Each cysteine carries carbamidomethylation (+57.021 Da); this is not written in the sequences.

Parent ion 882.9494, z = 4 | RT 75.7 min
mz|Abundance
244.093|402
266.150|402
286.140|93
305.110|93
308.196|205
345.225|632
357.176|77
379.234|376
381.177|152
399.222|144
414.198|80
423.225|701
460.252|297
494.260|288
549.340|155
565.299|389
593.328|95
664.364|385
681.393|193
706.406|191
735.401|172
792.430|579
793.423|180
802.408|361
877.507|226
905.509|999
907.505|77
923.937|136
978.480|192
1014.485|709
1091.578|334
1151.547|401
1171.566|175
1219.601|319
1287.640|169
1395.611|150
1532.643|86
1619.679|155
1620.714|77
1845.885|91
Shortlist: {"ADPPALGLDQLPPIDAVLLSHEDHPDNLDDLGR": 0.90}
Monoisotopic mass: 3527.7532 Da
Precursor mass error: +4.3 ppm
Matched intensity: 67%
Cleavages seen: 13 of 32
From protein: Metallo-beta-lactamase domain-containing protein (SMACR_00316, A0A8S9A562)
Location: 60-92
Observed mass: 3527.768 Da
Peak identities:
244.093,int(DQ)
266.150,int(PPA)
286.140,int(GLD)
308.196,int(LPP)
345.225,y3
357.176,int(LDQ)
379.234,int(PPAL)
381.177,b4
399.222,int(LGLD)
414.198,int(GLDQ)
423.225,int(PPID)
460.252,y4
494.260,int(PPIDA)
549.340,int(PPALGL)
565.299,b6
593.328,int(PPIDAV)
735.401,b8
802.408,y7
978.480,b10
1014.485,y9
1091.578,b11
1151.547,y10
1219.601,y22²⁺
1395.611,y12
1619.679,y14
1845.885,y16

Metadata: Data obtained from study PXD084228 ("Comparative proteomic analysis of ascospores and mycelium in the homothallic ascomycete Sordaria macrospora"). organism=Sordaria macrospora. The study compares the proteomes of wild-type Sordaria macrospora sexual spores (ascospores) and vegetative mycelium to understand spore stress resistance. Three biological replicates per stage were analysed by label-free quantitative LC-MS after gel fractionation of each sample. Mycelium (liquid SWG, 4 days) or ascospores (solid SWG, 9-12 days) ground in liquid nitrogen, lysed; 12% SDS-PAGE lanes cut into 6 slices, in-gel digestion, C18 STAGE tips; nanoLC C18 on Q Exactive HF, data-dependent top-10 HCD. The sample was digested using trypsin. Setup: Q Exactive HF, HCD.